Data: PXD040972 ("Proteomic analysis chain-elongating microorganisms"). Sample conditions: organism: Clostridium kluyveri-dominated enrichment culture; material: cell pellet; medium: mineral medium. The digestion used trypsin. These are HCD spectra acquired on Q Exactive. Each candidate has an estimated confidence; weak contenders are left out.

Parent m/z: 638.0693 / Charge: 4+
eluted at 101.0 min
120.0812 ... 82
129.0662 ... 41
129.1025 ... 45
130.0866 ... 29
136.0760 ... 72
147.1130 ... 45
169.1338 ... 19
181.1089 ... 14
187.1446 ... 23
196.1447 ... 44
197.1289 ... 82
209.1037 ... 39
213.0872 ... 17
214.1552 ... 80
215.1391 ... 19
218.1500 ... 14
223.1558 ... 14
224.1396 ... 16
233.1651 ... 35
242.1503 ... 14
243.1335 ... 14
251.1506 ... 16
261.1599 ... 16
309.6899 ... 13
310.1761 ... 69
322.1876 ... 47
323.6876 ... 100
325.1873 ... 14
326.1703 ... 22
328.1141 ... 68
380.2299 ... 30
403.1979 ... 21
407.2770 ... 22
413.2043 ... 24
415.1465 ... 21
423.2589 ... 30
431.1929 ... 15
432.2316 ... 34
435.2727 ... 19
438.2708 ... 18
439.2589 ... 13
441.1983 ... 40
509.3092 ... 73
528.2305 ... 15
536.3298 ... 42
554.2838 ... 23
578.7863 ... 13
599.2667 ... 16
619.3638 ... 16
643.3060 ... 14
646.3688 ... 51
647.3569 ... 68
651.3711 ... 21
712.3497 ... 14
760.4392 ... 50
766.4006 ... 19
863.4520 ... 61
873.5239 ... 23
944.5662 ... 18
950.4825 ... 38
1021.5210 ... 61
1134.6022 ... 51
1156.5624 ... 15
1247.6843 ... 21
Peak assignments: [(120.0812, "imm F"), (136.0760, "imm Y"), (129.1025, "y1-H2O"), (147.1130, "y1"), (130.0866, "y1-NH3"), (1156.5624, "y10"), (431.1929, "b4-H2O"), (643.3060, "y11 2+"), (218.1500, "y2"), (578.7863, "y10 2+")]
Candidates:
  EGYVQISNIFLETAENEKEHAK (confidence 0.60)
  something else (confidence 0.40)
Neutral mass: 2548.248 Da
Probably mixed in: QITIAHIIASPDDIIYK [z=3] - b2 242.1503, y2 310.1761, y3 423.2589, y5 651.3711, y6 766.4006, y7 863.4520, y8 950.4825, y9 1021.5210, y10 1134.6022, y11 1247.6843